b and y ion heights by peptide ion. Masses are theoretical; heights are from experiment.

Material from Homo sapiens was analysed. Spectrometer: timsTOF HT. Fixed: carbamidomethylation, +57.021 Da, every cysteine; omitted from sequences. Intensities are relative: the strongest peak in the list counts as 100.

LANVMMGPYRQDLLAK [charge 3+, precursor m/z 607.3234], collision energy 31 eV
422.256;100 "y7^2"
444.318;28 "y4"
580.825;81 "y10^2"
646.345;41 "y11^2"
711.865;49 "y12^2"
761.399;34 "y13^2"
818.421;51 "y14^2"
853.939;76 "y15^2"
1160.642;29 "y10"

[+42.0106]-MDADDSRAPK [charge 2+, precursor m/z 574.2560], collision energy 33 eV
558.336;74 "y5"
673.363;26 "y6"
788.390;41 "y7"
833.309;100 "b7"
859.427;89 "y8"
974.454;44 "y9"

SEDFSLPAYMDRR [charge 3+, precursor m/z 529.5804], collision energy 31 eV
331.220;100 "y2"
332.109;61 "b3"
454.724;86 "y7^2"
511.266;54 "y8^2"
554.782;68 "y9^2"
628.316;96 "y10^2"
685.830;52 "y11^2"
908.441;24 "y7"

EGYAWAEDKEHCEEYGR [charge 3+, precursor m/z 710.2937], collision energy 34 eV
350.135;9 "b3"
395.204;17 "y3"
421.172;58 "b4"
475.693;26 "y7^2"
524.246;23 "y4"
540.214;34 "y8^2"
604.262;21 "y9^2"
607.251;34 "b5"
653.289;24 "y5"
658.781;24 "b11^2"
661.775;30 "y10^2"
678.288;22 "b6"
726.296;21 "y11^2"
761.815;21 "y12^2"
813.320;25 "y6"
854.855;35 "y13^2"
867.839;23 "b14^2"
890.373;100 "y14^2"
922.358;9 "b8"
950.378;16 "y7"
971.905;17 "y15^2"
1000.416;19 "y16^2"
1079.421;12 "y8"
1179.495;10 "b10"
1322.543;11 "y10"

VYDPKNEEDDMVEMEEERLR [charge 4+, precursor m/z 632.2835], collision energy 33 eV
263.139;29 "b2"
481.740;100 "y7^2"
546.261;40 "y8^2"
595.795;85 "y9^2"
603.251;74 "b10^2"
661.316;73 "y10^2"
702.389;58 "y5"
718.829;74 "y11^2"
962.407;36 "y15^2"
1205.496;36 "b10"

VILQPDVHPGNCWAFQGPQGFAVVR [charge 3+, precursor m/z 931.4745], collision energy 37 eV
213.160;50 "b2"
326.244;48 "b3"
603.325;100 "y11^2"
666.382;35 "b6"
765.451;20 "b7"
868.920;44 "y15^2"
873.494;26 "y8"
902.509;48 "b8"
1170.061;65 "y21^2"
1234.090;57 "y22^2"